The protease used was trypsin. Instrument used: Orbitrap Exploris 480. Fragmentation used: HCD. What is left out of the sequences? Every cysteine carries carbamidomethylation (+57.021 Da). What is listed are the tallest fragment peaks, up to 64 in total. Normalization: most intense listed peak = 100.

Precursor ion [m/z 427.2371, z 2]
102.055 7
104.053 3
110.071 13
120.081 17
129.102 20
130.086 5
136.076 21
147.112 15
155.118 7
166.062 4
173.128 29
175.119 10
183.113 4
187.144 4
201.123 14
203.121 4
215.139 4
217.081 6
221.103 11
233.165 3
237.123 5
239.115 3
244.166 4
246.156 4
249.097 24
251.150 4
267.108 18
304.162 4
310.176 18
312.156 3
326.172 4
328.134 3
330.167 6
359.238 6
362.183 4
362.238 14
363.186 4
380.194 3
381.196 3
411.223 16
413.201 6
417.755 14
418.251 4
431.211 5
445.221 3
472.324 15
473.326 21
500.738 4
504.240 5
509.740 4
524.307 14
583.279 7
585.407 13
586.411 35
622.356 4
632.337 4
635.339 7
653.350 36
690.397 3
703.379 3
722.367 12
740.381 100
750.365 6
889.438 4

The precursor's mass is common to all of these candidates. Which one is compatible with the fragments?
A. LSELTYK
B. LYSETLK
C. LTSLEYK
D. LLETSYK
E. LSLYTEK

The peptide is LSELTYK (A).

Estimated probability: 99%
Explained peaks: 102.055 = Imm-E, 129.102 = y1-H2O, 130.086 = y1-NH3, 136.076 = Imm-Y, 147.112 = y1, 173.128 = a2, 183.113 = b2-H2O, 187.144 = internal-LT-CO, 201.123 = b2, 215.139 = internal-LT, 217.081 = internal-SE, 310.176 = y2, 312.156 = b3-H2O, 330.167 = b3, 362.183 = y6-NH3²⁺, 411.223 = y3, 431.211 = internal-SELT, 524.307 = y4, 635.339 = y5-H2O, 653.350 = y5, 722.367 = y6-H2O, 740.381 = y6
Looks chimeric with: EHILLAR, 2+, precursor 426.26. Ions: 175.119 = y1, 246.156 = y2, 267.108 = b2, 359.238 = y3, 380.194 = b3, 472.324 = y4, 585.407 = y5